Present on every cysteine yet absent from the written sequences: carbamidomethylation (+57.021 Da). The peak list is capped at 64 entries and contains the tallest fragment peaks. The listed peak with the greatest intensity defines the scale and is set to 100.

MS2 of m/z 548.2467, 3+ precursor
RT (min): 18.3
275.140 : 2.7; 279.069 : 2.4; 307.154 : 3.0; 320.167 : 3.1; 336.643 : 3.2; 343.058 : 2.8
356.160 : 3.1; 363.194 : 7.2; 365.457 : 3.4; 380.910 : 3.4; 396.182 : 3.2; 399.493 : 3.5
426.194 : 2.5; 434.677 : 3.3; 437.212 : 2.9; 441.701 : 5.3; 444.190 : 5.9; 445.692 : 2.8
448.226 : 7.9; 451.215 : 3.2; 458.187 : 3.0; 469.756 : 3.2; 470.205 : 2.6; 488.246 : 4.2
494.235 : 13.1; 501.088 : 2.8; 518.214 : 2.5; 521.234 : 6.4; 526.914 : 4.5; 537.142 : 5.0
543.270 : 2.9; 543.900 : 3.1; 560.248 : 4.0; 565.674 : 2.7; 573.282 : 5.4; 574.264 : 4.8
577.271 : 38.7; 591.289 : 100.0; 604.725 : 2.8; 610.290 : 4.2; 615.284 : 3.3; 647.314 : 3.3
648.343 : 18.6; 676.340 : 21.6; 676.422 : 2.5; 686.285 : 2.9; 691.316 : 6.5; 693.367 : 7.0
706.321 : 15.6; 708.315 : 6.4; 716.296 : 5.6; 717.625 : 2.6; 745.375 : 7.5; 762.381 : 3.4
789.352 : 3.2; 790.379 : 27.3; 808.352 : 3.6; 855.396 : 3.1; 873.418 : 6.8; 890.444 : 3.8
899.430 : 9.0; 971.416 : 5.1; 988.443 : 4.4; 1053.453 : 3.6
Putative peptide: YRQEVNM(ox)DPMSTR (very high)
Modified residues: oxidation on M7 | Formula: C66H107N21O24S2 | Monoisotopic mass: 1641.7239 Da | Share of listed intensity explained: 63% | Bond coverage: 9 of 12 | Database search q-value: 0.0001 | Order not shown by the fragments: Y1-R2, S11-R13
Matched peaks: 363.194: y3 +STR; 494.235: y4 +M; 591.289: y5 +P; 706.321: y6 +D; 320.167: b2 +YR; 448.226: b3 +Q; 577.271: b4 +E; 676.340: b5 +V; 790.379: b6 +N; 573.282: y5-H2O; 574.264: y5-NH3; 789.352: y7-CH4SO; 560.248: b4-NH3; 873.418: b7-CH4SO; 988.443: b8-CH4SO; 518.214: b8-NH3^2; 648.343: a5; 762.381: a6; 526.914: precursor-CH4SO^3

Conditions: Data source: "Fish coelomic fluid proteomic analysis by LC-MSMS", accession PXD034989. Enzymatic digestion was performed using trypsin. Acquisition was done on timsTOF Pro.